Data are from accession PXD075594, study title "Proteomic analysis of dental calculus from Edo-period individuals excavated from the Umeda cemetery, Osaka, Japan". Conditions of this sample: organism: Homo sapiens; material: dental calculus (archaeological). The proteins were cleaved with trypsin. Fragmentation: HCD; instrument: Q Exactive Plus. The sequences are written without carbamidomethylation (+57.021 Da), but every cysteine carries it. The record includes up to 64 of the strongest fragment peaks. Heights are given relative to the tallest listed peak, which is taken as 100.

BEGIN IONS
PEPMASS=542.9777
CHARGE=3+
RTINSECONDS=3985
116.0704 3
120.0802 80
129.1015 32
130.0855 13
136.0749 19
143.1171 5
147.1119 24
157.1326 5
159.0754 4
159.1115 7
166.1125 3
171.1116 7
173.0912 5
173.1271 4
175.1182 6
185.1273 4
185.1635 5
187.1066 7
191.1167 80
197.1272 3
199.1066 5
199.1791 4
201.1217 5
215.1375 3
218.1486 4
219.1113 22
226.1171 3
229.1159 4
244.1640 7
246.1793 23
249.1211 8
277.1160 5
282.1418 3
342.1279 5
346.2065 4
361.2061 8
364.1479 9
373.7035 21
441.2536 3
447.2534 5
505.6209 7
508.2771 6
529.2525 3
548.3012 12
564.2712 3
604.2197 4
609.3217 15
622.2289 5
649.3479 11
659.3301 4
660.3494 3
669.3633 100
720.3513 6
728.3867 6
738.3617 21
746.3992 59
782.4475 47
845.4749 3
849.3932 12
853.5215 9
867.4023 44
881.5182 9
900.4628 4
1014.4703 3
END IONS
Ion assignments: [(147.11, "y1 +K"), (218.15, "y2 +A"), (346.21, "y4 +GA"), (447.25, "y5 +T"), (548.30, "y6 +T"), (649.35, "y7 +T"), (746.40, "y8 +P"), (373.70, "y8^2+"), (845.47, "y9 +V"), (441.25, "b5"), (669.36, "b7 +LN[Deamidated]"), (782.45, "b8 +I"), (881.52, "b9 +V"), (129.10, "y1-18"), (130.09, "y1-17"), (201.12, "y2-17"), (728.39, "y8-18"), (853.52, "a9")]
Putative peptide: ARAAALN[Deamidated]IVPTTTGAAK
Confidence: 0.98
PTMs: deamidation on N7
Chemical formula: C70H123N21O23
Calculated mass: 1625.9101 Da
Cleavages seen: 10 of 16
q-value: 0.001
Measured neutral mass: 1625.911 Da
Order not fixed by the main ion series: A1-A5, L6-N7, G14-A15